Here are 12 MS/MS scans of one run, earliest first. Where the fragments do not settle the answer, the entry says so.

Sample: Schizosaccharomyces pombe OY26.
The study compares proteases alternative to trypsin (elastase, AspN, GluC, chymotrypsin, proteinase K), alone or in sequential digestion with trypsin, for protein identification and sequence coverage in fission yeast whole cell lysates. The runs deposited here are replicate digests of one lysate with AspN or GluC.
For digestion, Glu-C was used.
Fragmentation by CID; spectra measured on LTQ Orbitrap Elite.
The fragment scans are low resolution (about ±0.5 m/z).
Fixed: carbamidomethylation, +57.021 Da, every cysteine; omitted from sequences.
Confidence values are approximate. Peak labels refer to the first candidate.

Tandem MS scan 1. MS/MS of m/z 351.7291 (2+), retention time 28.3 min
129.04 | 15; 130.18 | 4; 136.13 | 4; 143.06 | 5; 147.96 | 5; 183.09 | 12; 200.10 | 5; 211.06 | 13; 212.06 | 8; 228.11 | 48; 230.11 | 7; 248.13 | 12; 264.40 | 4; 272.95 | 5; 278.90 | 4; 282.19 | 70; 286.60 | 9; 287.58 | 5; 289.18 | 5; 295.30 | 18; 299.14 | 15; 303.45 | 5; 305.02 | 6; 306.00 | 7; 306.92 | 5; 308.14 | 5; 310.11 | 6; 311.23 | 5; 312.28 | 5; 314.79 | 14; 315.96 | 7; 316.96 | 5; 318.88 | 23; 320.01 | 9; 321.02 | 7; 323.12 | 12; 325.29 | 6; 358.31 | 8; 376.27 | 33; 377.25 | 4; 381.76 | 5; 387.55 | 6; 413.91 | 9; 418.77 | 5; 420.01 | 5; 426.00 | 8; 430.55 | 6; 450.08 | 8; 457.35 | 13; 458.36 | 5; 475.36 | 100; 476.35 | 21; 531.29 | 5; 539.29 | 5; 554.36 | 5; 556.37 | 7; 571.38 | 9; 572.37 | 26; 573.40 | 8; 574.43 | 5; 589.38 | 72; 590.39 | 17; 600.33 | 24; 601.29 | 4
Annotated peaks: nothing assigned
Top candidate: unassigned

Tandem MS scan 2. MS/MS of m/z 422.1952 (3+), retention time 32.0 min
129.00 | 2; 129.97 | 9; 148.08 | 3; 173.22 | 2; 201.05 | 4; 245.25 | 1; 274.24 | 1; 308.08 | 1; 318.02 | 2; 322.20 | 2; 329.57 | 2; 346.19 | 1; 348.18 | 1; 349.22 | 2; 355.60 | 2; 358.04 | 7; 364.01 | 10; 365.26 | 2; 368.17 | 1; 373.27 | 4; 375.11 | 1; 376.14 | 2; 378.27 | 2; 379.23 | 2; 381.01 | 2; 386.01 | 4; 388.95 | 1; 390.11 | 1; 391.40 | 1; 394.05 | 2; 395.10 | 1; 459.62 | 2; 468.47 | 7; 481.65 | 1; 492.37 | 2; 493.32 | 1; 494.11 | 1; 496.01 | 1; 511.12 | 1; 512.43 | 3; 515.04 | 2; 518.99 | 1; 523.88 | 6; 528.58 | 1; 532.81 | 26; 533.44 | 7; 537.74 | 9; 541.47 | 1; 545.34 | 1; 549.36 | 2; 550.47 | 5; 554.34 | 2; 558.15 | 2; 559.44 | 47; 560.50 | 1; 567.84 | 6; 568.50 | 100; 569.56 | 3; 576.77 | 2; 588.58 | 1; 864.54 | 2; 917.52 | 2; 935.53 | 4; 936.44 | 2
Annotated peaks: nothing assigned
Top candidate: no confident match

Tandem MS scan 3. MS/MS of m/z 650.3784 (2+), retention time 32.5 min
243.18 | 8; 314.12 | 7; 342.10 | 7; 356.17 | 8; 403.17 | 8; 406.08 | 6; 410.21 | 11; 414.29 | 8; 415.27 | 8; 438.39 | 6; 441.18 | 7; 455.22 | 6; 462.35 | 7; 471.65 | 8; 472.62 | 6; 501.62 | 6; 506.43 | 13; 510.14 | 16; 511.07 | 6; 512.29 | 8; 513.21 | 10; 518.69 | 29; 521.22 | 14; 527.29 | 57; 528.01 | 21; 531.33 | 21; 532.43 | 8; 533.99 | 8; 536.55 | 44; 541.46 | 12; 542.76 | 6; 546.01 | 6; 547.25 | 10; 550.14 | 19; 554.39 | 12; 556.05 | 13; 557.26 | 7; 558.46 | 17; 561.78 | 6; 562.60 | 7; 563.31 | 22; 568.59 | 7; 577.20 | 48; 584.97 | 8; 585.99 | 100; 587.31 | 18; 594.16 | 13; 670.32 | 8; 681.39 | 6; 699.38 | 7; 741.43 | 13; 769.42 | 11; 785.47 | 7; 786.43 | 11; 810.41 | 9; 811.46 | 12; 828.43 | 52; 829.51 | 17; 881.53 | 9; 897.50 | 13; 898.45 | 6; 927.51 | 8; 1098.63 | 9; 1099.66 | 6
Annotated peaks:
- y3 +RVE, 403.17
- y4 +K, 531.33
- y10^2+, 558.46
- y11^2+ +A, 594.16
- b4, 356.17
- b5 +V, 455.22
- b8 +SAR, 769.42
- b9 +K, 897.50
- b10^2+ +R, 527.29
- b11^2+ +V, 577.20
- y5-NH3, 670.32
- y7-NH3, 828.43
- y8-NH3, 927.51
- y10-NH3, 1098.63
- b5-NH3, 438.39
- y6-NH3 or a8, 741.43
- y4 iso1, 532.43
- y7-NH3 iso1, 829.51
- b9 iso1, 898.45
- y10-NH3 iso1, 1099.66
Top candidate: IAGNVSARKRVE - high
Modified residues: none
Matched intensity: 37%
Protein's organism: Schizosaccharomyces pombe
Order taken from the database: G3-N4, S6-R8

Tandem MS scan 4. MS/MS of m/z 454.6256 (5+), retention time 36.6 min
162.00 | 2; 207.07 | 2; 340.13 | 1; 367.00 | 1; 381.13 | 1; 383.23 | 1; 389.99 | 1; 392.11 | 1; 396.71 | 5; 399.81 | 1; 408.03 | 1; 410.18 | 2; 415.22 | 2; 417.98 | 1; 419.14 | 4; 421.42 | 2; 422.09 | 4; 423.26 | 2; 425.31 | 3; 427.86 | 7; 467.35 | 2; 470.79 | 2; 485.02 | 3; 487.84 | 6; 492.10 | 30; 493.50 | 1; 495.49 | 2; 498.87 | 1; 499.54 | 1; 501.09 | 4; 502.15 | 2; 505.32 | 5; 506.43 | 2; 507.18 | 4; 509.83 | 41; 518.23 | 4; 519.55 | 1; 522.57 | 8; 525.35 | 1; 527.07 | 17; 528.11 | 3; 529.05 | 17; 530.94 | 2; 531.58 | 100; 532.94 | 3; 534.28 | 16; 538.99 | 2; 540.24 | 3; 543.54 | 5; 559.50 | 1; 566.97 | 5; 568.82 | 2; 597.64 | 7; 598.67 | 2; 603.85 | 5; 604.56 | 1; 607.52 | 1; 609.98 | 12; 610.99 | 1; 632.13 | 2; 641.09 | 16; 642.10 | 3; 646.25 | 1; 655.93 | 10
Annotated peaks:
- y4, 492.10
- y12^2+, 641.09
- y17^3+, 609.98
- a2, 207.07
Top candidate: FSAHEDSSKSGSTRAKTRMSV - fairly high
Modified residues: none
Matched intensity: 15%
Protein's organism: Schizosaccharomyces pombe
Order taken from the database: F1-H4, E5-K9, S10-T17, R18-V21

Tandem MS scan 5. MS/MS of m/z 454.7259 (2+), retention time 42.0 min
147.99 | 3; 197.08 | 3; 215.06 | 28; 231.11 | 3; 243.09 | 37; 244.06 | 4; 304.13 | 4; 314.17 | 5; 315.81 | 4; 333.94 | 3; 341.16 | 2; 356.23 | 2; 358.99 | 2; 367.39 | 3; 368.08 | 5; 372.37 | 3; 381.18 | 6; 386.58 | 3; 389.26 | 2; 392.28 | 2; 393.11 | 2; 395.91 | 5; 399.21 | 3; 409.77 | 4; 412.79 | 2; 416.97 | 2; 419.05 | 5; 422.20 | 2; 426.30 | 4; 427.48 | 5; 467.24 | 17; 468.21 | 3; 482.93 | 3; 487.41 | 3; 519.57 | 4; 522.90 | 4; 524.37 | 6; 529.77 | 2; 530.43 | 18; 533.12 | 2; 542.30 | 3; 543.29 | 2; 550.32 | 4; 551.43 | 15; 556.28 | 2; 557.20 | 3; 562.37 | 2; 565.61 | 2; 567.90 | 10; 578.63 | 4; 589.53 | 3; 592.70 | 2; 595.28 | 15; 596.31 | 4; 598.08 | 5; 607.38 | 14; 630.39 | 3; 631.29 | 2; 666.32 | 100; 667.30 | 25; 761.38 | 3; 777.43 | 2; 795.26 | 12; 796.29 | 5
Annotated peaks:
- y1 +E, 147.99
- y2 +R, 304.13
- y3 +Y, 467.24
- y4 +Q, 595.28
- y5 +A, 666.32
- y6 +E, 795.26
- b2 +IE, 243.09
- b3 +A, 314.17
- b6 +QYR, 761.38
- y6-H2O, 777.43
- a2, 215.06
- y3 iso1, 468.21
- y4 iso1, 596.31
- y5 iso1, 667.30
- y6 iso1, 796.29
Top candidate: IEAQYRE - high
Modified residues: none
Matched intensity: 57%
Protein's organism: Schizosaccharomyces pombe
Order taken from the database: none

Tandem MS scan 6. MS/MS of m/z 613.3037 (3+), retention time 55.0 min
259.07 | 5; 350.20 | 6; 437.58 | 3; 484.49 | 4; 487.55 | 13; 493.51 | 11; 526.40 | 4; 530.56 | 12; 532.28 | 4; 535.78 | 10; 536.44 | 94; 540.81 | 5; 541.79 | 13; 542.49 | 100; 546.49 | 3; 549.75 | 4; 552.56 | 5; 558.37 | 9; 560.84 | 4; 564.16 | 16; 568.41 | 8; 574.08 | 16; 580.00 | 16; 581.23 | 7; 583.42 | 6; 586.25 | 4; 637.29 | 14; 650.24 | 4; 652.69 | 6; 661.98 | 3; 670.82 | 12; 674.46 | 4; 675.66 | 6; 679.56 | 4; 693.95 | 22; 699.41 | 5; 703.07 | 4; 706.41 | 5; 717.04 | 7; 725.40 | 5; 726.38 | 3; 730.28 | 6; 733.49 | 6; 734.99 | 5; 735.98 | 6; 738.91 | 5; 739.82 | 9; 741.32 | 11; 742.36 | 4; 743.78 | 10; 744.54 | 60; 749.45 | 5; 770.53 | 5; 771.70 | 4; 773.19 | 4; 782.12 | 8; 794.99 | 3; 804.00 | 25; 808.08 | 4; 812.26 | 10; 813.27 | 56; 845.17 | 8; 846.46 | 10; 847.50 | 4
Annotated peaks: nothing assigned
Top candidate: no peptide assigned

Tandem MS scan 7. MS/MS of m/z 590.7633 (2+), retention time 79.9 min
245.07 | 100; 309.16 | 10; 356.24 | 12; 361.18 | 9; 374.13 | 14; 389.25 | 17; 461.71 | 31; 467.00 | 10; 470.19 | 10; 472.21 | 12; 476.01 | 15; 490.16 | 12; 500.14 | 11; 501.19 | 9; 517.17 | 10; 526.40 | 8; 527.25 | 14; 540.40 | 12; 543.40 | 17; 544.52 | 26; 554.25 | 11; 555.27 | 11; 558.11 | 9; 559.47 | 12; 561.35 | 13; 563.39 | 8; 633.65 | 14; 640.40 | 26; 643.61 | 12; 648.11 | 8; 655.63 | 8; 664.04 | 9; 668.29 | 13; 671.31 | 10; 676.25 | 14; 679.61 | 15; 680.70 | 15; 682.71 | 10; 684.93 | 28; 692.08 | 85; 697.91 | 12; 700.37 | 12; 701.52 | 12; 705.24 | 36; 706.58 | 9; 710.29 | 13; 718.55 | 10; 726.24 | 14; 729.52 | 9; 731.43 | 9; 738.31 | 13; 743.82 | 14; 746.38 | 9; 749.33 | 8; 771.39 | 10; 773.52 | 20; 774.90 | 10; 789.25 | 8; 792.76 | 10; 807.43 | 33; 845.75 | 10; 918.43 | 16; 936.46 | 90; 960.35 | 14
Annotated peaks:
- y2 +PE, 245.07
- y3 +E, 374.13
- y9, 960.35
- b4, 389.25
- b5 +T, 490.16
- b7 +VS, 676.25
- b8 +M, 807.43
- b9 +E, 936.46
- b5-H2O, 472.21
- b8-H2O, 789.25
- b9-H2O, 918.43
- a4, 361.18
- a7, 648.11
Top candidate: YGPATVSMEPE - high
Modified residues: none
Matched intensity: 32%
Protein's organism: Schizosaccharomyces pombe
Order taken from the database: Y1-G2, P3-A4, V6-S7, P10-E11

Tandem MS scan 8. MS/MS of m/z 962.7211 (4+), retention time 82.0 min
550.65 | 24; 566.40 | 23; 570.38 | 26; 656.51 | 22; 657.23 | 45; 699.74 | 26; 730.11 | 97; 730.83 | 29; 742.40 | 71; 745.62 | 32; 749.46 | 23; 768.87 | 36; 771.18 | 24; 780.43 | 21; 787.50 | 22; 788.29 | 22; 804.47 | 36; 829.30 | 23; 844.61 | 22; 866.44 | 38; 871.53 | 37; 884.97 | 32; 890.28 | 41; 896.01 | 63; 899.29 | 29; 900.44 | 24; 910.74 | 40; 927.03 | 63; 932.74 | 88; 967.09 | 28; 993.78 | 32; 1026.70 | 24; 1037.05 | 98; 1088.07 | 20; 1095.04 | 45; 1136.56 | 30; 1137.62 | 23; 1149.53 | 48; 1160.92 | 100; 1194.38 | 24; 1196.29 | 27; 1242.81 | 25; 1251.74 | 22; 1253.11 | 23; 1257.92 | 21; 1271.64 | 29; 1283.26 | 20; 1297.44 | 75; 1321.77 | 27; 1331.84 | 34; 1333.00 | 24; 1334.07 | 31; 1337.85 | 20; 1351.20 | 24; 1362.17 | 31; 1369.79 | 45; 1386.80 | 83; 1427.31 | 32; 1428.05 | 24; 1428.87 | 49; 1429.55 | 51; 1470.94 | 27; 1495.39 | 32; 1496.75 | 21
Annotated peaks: nothing assigned
Top candidate: no confident match

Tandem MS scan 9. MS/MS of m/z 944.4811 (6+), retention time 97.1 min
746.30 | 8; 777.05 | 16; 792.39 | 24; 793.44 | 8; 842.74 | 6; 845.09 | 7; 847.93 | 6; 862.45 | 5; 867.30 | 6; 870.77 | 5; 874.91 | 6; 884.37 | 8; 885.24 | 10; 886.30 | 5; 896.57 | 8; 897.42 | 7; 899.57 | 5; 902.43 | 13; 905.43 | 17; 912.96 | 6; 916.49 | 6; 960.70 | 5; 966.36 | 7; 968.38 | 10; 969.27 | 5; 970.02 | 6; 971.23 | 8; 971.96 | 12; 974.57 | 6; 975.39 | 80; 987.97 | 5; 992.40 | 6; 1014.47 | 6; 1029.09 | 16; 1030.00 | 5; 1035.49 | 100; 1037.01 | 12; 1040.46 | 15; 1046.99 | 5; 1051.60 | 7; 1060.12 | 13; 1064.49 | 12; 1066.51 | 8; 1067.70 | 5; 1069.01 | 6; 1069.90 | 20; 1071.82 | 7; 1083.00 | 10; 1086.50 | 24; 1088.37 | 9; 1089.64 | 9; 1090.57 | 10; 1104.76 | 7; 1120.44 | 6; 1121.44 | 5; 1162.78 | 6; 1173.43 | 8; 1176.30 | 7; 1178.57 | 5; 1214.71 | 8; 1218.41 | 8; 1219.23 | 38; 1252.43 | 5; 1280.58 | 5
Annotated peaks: nothing assigned
Top candidate: no confident match

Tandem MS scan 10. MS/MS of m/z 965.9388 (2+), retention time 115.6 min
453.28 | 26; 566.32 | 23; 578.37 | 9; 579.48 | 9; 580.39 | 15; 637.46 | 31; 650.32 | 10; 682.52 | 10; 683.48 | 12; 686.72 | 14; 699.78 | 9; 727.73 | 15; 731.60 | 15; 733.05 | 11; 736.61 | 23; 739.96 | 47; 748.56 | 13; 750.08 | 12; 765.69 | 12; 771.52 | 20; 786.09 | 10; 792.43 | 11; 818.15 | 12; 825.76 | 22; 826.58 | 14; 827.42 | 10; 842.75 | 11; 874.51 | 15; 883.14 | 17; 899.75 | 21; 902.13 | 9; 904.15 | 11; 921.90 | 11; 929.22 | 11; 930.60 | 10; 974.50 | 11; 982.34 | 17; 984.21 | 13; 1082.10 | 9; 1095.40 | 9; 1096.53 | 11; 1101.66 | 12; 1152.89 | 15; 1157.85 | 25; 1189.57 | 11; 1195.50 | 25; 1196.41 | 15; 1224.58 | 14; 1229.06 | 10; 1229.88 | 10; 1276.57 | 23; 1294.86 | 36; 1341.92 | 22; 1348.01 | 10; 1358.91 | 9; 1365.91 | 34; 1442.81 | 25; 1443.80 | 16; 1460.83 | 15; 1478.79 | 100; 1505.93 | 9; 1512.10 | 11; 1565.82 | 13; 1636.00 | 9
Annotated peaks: nothing assigned
Top candidate: none found

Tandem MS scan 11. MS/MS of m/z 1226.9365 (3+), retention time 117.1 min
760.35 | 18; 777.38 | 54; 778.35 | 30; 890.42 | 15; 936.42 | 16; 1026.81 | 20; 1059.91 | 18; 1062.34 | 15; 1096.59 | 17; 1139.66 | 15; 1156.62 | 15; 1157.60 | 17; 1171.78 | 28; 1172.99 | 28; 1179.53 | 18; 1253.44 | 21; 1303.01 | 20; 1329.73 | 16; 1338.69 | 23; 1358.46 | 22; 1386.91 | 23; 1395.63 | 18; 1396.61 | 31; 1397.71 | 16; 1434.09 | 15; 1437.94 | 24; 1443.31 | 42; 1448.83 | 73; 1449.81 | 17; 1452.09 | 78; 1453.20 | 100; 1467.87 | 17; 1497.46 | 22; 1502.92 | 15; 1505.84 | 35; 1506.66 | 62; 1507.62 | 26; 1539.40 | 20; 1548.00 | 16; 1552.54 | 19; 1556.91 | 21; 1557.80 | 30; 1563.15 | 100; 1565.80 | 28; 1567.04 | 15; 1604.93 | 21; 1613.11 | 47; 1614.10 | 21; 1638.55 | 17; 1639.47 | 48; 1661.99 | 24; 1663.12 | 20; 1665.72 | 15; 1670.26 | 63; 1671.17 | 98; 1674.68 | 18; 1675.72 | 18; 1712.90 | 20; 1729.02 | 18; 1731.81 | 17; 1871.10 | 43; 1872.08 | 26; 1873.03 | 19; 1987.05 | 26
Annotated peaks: nothing assigned
Top candidate: unassigned

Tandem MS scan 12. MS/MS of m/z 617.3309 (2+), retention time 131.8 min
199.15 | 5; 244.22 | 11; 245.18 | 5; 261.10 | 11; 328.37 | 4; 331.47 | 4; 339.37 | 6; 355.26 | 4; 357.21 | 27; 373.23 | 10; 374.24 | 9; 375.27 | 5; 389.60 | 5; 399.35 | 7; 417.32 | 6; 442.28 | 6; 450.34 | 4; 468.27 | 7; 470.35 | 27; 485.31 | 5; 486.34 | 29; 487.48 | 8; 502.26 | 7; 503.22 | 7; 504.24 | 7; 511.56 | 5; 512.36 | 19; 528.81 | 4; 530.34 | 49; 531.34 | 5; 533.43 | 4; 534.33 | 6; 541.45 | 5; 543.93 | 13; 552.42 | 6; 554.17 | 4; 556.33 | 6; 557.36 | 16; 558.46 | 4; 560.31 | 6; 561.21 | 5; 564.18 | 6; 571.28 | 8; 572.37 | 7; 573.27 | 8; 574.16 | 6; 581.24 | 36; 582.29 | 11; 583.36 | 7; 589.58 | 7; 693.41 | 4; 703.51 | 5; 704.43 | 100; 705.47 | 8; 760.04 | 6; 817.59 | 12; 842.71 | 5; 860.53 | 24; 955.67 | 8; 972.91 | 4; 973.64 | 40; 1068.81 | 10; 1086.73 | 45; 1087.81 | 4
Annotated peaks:
- y2 +IE, 261.10
- y4 +WL, 560.31
- y6 +SG, 704.43
- y7 +L, 817.59
- b4, 417.32
- b5 +L, 530.34
- b8 +SGW, 860.53
- b9 +L, 973.64
- b10 +I, 1086.73
- y2-NH3, 244.22
- y3-NH3, 357.21
- b4-H2O, 399.35
- b5-H2O, 512.36
- b9-H2O, 955.67
- b10-H2O, 1068.81
- b5 iso1, 531.34
- y6 iso1, 705.47
- b10 iso1, 1087.81
Top candidate: MTALLSGWLIE - high
Modified residues: none
Matched intensity: 52%
Protein's organism: Schizosaccharomyces pombe
Order taken from the database: M1-L4, S6-G7